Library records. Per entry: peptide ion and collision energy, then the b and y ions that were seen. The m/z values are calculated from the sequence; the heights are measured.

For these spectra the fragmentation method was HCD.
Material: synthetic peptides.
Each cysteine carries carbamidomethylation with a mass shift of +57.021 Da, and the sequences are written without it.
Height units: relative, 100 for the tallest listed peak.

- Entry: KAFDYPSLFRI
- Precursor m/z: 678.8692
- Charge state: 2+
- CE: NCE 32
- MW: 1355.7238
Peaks
1) [200.139,14] <b2+>
2) [288.203,3] <y2+>
3) [347.208,11] <b3+>
4) [366.724,3] <y6++>
5) [435.271,4] <y3+>
6) [448.255,2] <y7++>
7) [462.235,24] <b4+>
8) [548.355,2] <y4+>
9) [613.322,5] <b10++>
10) [625.298,15] <b5+>
11) [635.388,8] <y5+>
12) [732.440,100] <y6+>
13) [895.504,88] <y7+>
14) [922.467,2] <b8+>
15) [1010.531,36] <y8+>
16) [1157.599,55] <y9+>
17) [1228.636,43] <y10+>
//

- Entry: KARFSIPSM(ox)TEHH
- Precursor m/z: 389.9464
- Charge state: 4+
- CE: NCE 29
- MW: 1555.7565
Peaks
1) [147.071,3] <y2++>
2) [156.077,100] <y1+>
3) [262.117,4] <y4++>
4) [293.136,18] <y2+>
5) [295.674,3] <b5++>
6) [335.634,1] <y5++>
7) [352.216,31] <b6++>
8) [356.240,1] <b3+>
9) [400.742,9] <b7++>
10) [422.178,17] <y3+>
11) [427.677,9] <y7++>
12) [444.259,14] <b8++>
13) [517.776,2] <b9++>
14) [523.226,27] <y4+>
15) [590.341,5] <b5+>
16) [670.261,3] <y5+>
17) [703.425,21] <b6+>
18) [757.293,4] <y6+>
//

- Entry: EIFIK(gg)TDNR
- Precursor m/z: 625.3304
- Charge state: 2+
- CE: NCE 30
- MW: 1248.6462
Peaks
1) [175.119,9] <y1+>
2) [243.134,29] <b2+>
3) [289.162,19] <y2+>
4) [374.191,11] <y5++>
5) [390.202,20] <b3+>
6) [404.189,10] <y3+>
7) [430.733,23] <y6++>
8) [481.253,1] <b7++>
9) [503.286,9] <b4+>
10) [504.267,37] <y7++>
11) [505.237,54] <y4+>
12) [560.809,3] <y8++>
13) [745.424,1] <b5+>
14) [747.374,100] <y5+>
15) [860.458,39] <y6+>
16) [1007.527,53] <y7+>
//

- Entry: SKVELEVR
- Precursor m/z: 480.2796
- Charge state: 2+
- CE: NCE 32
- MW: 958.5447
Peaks
1) [175.119,10] <y1+>
2) [216.134,42] <b2+>
3) [274.187,9] <y2+>
4) [315.203,17] <b3+>
5) [403.230,8] <y3+>
6) [436.764,11] <y7++>
7) [444.245,3] <b4+>
8) [516.314,22] <y4+>
9) [645.357,59] <y5+>
10) [744.425,100] <y6+>
//

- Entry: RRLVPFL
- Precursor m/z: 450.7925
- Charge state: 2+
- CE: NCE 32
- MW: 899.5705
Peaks
1) [132.102,60] <y1+>
2) [263.185,40] <b4++>
3) [279.170,50] <y2+>
4) [311.711,100] <b5++>
5) [313.210,15] <b2+>
6) [376.223,100] <y3+>
7) [385.245,75] <b6++>
8) [426.294,15] <b3+>
9) [475.292,10] <y4+>
10) [525.362,55] <b4+>
11) [769.483,20] <b6+>
//

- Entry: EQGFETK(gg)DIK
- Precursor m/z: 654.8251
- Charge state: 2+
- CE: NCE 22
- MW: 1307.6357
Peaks
1) [147.113,22] <y1+>
2) [258.108,39] <b2+>
3) [260.197,47] <y2+>
4) [315.130,6] <b3+>
5) [375.224,16] <y3+>
6) [462.198,6] <b4+>
7) [497.764,5] <y7++>
8) [526.275,27] <y8++>
9) [590.304,11] <y9++>
10) [591.241,4] <b5+>
11) [617.362,14] <y4+>
12) [692.289,1] <b6+>
13) [718.409,52] <y5+>
14) [847.452,58] <y6+>
15) [934.427,3] <b7+>
16) [994.520,16] <y7+>
17) [1049.453,16] <b8+>
18) [1051.542,100] <y8+>
19) [1162.537,8] <b9+>
//

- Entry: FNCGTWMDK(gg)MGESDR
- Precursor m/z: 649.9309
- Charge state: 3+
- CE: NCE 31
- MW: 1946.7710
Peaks
1) [175.119,19] <y1+>
2) [262.119,26] <b2+>
3) [290.146,2] <y2+>
4) [377.178,21] <y3+>
5) [422.149,8] <b3+>
6) [468.714,8] <y7++>
7) [479.171,2] <b4+>
8) [506.221,12] <y4+>
9) [526.227,6] <y8++>
10) [563.242,100] <y5+>
11) [580.218,2] <b5+>
12) [591.748,9] <y9++>
13) [627.755,3] <b9++>
14) [684.787,12] <y10++>
15) [694.282,64] <y6+>
16) [735.311,6] <y11++>
17) [763.822,7] <y12++>
18) [766.298,2] <b6+>
19) [843.837,15] <y13++>
20) [900.859,4] <y14++>
21) [936.420,14] <y7+>
22) [1012.365,2] <b8+>
23) [1051.447,28] <y8+>
24) [1182.488,16] <y9+>
25) [1368.567,5] <y10+>
26) [1526.636,1] <y12+>
//

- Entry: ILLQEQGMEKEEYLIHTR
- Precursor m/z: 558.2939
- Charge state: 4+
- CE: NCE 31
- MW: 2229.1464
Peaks
1) [175.119,32] <y1+>
2) [207.116,18] <y3++>
3) [227.175,100] <b2+>
4) [263.658,11] <y4++>
5) [276.167,18] <y2+>
6) [320.200,5] <y5++>
7) [340.259,6] <b3+>
8) [401.732,7] <y6++>
9) [413.226,69] <y3+>
10) [526.310,58] <y4+>
11) [588.286,13] <y14+++>
12) [594.822,15] <y9++>
13) [630.972,12] <y15+++>
14) [639.394,24] <y5+>
15) [650.334,4] <b11++>
16) [652.336,7] <b16+++>
17) [659.344,17] <y10++>
18) [668.667,53] <y16+++>
19) [706.361,18] <y17+++>
20) [724.864,10] <y11++>
21) [753.375,58] <y12++>
22) [802.457,17] <y6+>
23) [817.404,29] <y13++>
24) [881.925,84] <y14++>
25) [931.500,17] <y7+>
26) [945.954,19] <y15++>
27) [1002.496,6] <y16++>
28) [1060.542,13] <y8+>
29) [1188.637,5] <y9+>
//

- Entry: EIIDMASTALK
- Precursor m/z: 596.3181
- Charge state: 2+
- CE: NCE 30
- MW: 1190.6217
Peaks
1) [147.113,15] <y1+>
2) [243.134,41] <b2+>
3) [260.197,4] <y2+>
4) [331.234,7] <y3+>
5) [356.218,2] <b3+>
6) [432.282,7] <y4+>
7) [475.255,2] <y9++>
8) [519.314,23] <y5+>
9) [590.351,42] <y6+>
10) [721.391,41] <y7+>
11) [836.418,100] <y8+>
12) [949.502,79] <y9+>
//

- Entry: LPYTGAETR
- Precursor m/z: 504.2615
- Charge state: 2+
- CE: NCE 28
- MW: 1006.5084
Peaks
1) [175.119,1] <y1+>
2) [211.144,13] <b2+>
3) [276.167,10] <y2+>
4) [374.207,4] <b3+>
5) [399.193,2] <y7++>
6) [405.209,2] <y3+>
7) [447.719,100] <y8++>
8) [475.255,2] <b4+>
9) [476.246,3] <y4+>
10) [533.268,22] <y5+>
11) [634.315,42] <y6+>
12) [797.379,36] <y7+>
13) [894.432,12] <y8+>
//

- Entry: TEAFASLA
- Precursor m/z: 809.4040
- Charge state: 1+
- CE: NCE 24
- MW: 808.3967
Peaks
1) [302.135,12] <b3+>
2) [449.203,21] <b4+>
3) [508.277,24] <y5+>
4) [520.240,55] <b5+>
5) [579.314,12] <y6+>
6) [607.272,40] <b6+>
7) [720.356,100] <b7+>
//

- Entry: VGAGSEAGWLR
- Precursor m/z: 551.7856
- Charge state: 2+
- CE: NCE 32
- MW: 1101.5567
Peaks
1) [157.097,77] <b2+>
2) [175.119,18] <y1+>
3) [228.134,19] <b3+>
4) [285.156,6] <b4+>
5) [288.203,15] <y2+>
6) [372.188,2] <b5+>
7) [409.711,3] <y7++>
8) [438.222,3] <y8++>
9) [473.741,3] <y9++>
10) [474.282,9] <y3+>
11) [501.230,1] <b6+>
12) [502.251,4] <y10++>
13) [531.304,61] <y4+>
14) [602.341,83] <y5+>
15) [731.383,48] <y6+>
16) [818.416,43] <y7+>
17) [875.437,100] <y8+>
18) [928.452,3] <b10+>
19) [946.474,43] <y9+>
20) [1003.496,99] <y10+>
//